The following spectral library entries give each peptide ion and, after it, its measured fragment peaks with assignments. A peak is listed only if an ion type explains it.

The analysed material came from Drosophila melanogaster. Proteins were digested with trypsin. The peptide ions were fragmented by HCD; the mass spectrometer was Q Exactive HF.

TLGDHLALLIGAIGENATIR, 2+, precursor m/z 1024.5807
1524.917   25% (y15)
1411.829   93% (y14)
1340.794   59% (y13)
1227.705   81% (y12)
1175.667   8% (b12)
1114.622   93% (y11)
1047.618   20% (b10)
1001.539   100% (y10)
944.514   17% (y9)
934.534   38% (b9)
916.532   12% (b9-H2O)
906.539   5% (a9)
873.482   14% (y8)
821.453   57% (b8)
803.437   13% (b8-H2O)
760.401   29% (y7)
743.361   4% (y7-NH3)
708.366   52% (b7)
703.378   4% (y6)
690.358   16% (b7-H2O)
680.369   6% (a7)
637.328   51% (b6)
619.321   15% (b6-H2O)
609.336   16% (a6)
574.325   7% (y5)
524.247   34% (b5)
506.237   7% (b5-H2O)
496.251   15% (a5)
423.198   5% (int(LGDH))
366.177   3% (int(DHL))
322.185   4% (int(HLA))
253.092   4% (int(DH))
251.150   7% (int(HL))
244.163   3% (a3)
187.144   4% (a2)
175.119   19% (y1)
Conf.: confident, 99%

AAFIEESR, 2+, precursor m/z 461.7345
780.385   8% (y6)
633.320   17% (y5)
520.235   32% (y4)
391.194   4% (y3)
290.149   4% (b3)
262.146   12% (y2)
245.127   3% (y2-NH3)
175.119   13% (y1)
143.081   4% (b2)
120.081   100% (imm(F))
115.087   12% (a2)
102.055   6% (imm(E))
86.097   24% (imm(L/I))
84.045   8% (imm(E-H2O))
Conf.: confident, 99%